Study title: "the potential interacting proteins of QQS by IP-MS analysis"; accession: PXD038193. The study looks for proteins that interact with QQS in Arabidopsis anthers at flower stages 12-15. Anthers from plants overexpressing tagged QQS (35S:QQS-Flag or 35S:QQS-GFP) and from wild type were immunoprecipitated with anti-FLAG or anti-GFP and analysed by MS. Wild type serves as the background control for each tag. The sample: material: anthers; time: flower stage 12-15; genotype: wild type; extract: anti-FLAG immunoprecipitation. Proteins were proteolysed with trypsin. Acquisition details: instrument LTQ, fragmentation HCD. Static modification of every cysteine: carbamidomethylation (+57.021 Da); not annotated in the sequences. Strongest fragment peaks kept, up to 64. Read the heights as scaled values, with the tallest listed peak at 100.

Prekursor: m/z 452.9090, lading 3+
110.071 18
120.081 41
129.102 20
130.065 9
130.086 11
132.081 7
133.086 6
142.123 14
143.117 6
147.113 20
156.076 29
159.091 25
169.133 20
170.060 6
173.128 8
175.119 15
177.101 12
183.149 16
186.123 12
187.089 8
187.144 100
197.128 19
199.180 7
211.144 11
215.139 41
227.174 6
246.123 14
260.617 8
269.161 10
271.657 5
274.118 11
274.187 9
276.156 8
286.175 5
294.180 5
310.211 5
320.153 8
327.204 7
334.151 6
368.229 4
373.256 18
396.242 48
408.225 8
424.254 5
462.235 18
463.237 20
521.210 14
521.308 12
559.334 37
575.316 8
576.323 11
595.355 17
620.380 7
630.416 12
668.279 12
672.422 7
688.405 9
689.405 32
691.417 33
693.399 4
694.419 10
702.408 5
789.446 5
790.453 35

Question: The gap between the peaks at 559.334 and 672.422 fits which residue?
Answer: Observed difference: 113.088. Matching residue: leucine or isoleucine (L/I). Residue mass: 113.084.

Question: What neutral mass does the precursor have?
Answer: The neutral mass is 1355.705 Da, from (m/z − 1.00728) × 3.

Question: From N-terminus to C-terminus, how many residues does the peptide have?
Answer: Number of residues: 11.

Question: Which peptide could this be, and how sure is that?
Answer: QTGHNFLWVVR
How sure: almost certain, 99%

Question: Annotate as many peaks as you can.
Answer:
imm(F): 120.081
y4: 559.334
imm(W): 159.091
y3: 373.256
imm(H): 110.071
y1: 175.119
b5-NH3: 521.210
b6-NH3: 668.279
y2: 274.187
b5-H2O^2: 260.617
y5: 672.422
b6-H2O^2: 334.151
y4-NH3^2: 271.657
Probably co-isolated: TLAVLGFGK, 2+, precursor 453.28. Ions: y1 147.113, b2 215.139, b3 286.175, y4 408.225, y5 521.308, y6 620.380, y7 691.417